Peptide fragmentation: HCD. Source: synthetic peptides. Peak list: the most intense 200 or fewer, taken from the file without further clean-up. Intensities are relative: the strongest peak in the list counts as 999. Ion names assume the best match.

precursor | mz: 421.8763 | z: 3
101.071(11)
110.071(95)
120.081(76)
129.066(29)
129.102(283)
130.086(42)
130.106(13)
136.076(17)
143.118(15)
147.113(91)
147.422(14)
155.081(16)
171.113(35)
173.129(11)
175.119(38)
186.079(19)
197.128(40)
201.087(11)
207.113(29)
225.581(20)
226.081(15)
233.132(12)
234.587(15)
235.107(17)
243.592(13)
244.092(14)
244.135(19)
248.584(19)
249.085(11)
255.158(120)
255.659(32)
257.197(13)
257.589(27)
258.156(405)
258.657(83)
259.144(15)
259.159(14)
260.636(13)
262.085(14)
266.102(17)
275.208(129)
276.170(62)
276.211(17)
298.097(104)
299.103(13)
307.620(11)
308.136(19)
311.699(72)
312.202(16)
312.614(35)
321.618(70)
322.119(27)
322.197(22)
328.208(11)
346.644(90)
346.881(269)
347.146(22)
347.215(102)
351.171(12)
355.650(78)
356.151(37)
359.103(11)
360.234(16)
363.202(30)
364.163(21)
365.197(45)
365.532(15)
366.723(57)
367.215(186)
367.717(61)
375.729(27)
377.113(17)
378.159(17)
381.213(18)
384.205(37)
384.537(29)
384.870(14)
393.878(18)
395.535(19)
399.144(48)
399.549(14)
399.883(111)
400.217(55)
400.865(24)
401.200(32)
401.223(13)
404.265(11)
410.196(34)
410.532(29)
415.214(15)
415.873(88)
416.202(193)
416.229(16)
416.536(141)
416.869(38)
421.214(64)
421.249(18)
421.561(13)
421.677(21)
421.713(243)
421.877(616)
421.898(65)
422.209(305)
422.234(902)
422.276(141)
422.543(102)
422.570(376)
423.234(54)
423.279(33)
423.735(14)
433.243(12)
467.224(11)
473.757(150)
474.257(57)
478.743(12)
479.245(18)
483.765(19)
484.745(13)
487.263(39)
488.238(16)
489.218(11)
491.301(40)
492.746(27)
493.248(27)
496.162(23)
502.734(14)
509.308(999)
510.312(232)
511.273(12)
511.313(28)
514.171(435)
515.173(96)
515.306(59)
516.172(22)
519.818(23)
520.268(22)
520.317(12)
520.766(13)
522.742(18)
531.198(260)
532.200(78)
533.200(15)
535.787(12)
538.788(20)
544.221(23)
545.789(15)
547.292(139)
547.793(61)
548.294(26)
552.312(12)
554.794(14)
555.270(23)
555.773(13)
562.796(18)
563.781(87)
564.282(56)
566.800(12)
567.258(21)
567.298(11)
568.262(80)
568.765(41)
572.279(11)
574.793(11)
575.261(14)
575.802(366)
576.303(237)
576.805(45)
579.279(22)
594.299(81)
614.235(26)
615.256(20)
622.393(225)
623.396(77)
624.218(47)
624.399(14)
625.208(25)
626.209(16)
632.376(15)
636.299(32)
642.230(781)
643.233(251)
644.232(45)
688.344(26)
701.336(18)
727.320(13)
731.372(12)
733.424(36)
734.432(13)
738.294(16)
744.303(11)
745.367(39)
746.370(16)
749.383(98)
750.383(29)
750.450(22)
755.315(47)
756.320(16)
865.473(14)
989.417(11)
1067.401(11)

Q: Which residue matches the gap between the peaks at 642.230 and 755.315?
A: Observed 113.085, residue mass 113.084, matched to leucine or isoleucine (L/I).

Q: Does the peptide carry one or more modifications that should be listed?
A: Yes, the peptide carries carbamidomethylation on C2.

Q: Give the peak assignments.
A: 147.11 is y1 +K, 275.21 is y2 +K, 509.31 is y4 +SF, 255.16 is y4²⁺, 622.39 is y5 +I, 311.70 is y5²⁺, 750.45 is y6 +Q, 375.73 is y6²⁺, 865.47 is y7 +D, 433.24 is y7²⁺, 483.77 is y8²⁺ +T, 563.78 is y9²⁺ +C(+57.02), 298.10 is b2 +HC(+57.02), 399.14 is b3 +T, 514.17 is b4 +D, 257.59 is b4²⁺, 642.23 is b5 +Q, 321.62 is b5²⁺, 755.32 is b6 +I, 378.16 is b6²⁺, 989.42 is b8 +SF, 129.10 is y1-H2O, 130.09 is y1-NH3, 257.20 is y2-H2O, 404.27 is y3-H2O, 491.30 is y4-H2O, 733.42 is y6-NH3, 366.72 is y6-H2O²⁺, 367.22 is y6-NH3²⁺, 555.27 is y9-NH3²⁺, 496.16 is b4-H2O, 248.58 is b4-H2O²⁺, 624.22 is b5-H2O, 625.21 is b5-NH3, 312.61 is b5-H2O²⁺, 738.29 is b6-NH3, 614.24 is a5, 727.32 is a6, 415.87 is prec-H2O³⁺, 416.20 is prec-NH3³⁺, 421.88 is prec³⁺, 207.11 is int(SF-CO), 235.11 is int(SF), 244.09 is int(DQ), 262.09 is int(C(+57.02)T), 276.17 is int(FK), 359.10 is int(C(+57.02)TD-H2O), 363.20 is int(SFK), 377.11 is int(C(+57.02)TD), 101.07 is imm Q, 110.07 is imm H, 120.08 is imm F, 130.11 is y1-H2O isotope, 249.09 is b4-H2O²⁺ isotope, 255.66 is y4²⁺ isotope, 276.21 is y2 isotope, 312.20 is y5²⁺ isotope, 322.12 is b5²⁺ isotope, 367.72 is y6-NH3²⁺ isotope, 416.54 is prec-NH3³⁺ isotope, 416.87 is prec-NH3³⁺ 2nd isotope, 422.21 is prec³⁺ isotope, 422.54 is prec³⁺ 2nd isotope, 510.31 is y4 isotope, 511.31 is y4 2nd isotope, 515.17 is b4 isotope, 516.17 is b4 2nd isotope, 555.77 is y9-NH3²⁺ isotope, 564.28 is y9²⁺ isotope, 623.40 is y5 isotope, 624.40 is y5 2nd isotope, 626.21 is b5-NH3 isotope, 643.23 is b5 isotope, 644.23 is b5 2nd isotope, 734.43 is y6-NH3 isotope, 756.32 is b6 isotope

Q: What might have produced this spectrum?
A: HC(+57.02)TDQISFKK, probability 99%

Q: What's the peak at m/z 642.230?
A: m/z 642.230 corresponds to b5, i.e. the first 5 residues (HCTDQ), charge 1+.

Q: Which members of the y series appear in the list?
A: y1, y2, y4, y5, y6, y7, y8 and y9.

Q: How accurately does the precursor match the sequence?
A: The calculated m/z is 421.8765, so the error is -0.5 ppm.

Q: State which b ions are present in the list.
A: b2, b3, b4, b5, b6 and b8.